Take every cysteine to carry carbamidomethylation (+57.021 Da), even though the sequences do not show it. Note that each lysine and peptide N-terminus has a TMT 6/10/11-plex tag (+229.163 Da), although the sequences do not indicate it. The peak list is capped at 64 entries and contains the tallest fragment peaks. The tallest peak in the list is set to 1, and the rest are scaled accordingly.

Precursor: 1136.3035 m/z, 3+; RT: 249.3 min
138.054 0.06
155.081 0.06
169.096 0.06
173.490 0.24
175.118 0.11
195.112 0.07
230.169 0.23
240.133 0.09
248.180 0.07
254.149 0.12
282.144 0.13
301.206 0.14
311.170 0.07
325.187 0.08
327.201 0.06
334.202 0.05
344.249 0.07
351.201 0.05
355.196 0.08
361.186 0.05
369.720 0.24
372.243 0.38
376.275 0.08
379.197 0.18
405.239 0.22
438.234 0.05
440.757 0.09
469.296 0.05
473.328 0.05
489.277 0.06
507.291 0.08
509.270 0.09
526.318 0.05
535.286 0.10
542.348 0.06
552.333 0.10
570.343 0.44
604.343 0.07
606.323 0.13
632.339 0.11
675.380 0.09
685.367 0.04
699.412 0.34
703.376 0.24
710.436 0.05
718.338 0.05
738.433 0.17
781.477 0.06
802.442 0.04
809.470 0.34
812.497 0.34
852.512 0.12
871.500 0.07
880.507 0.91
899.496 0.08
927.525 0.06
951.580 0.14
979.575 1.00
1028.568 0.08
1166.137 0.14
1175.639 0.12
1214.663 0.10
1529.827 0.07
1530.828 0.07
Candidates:
- AAPTPAAAVPPPSPGVAPVPTGVFTDIPISNIR	very strong, 99%
Mass error: +0.7 ppm | Explained intensity: 76% | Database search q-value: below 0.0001
Annotation: int PG at 155.081, int AP at 169.096, y1 at 175.118, int PP at 195.112, whole tag at 230.169, int PAA at 240.133, int PGV at 254.149, int PPS at 282.144, b1 at 301.206, int PAAA at 311.170, int PGVA at 325.187, a2 at 344.249, int VPTG at 355.196, b2 at 372.243, int PPPS at 379.197, int PTPAA at 438.234, b3 at 469.296, y4 at 489.277, int PAAAVP at 507.291, int PTPAAA at 509.270, int PPSPGV at 535.286, a4 at 542.348, b4-H2O at 552.333, b4 at 570.343, y6 at 699.412, a6 at 710.436, b6 at 738.433, a7 at 781.477, b7 at 809.470, y7 at 812.497, a8 at 852.512, b8 at 880.507, y8 at 927.525, a9 at 951.580, b9 at 979.575, y9 at 1028.568, y23++ at 1166.137, y10 at 1175.639, y24++ at 1214.663, y14 at 1529.827, y14 isotope at 1530.828

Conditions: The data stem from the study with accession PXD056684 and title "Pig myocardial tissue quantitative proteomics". The sample is from Sus scrofa domesticus. enzyme=trypsin. Tandem mass spectra were obtained on Orbitrap Fusion by means of HCD fragmentation.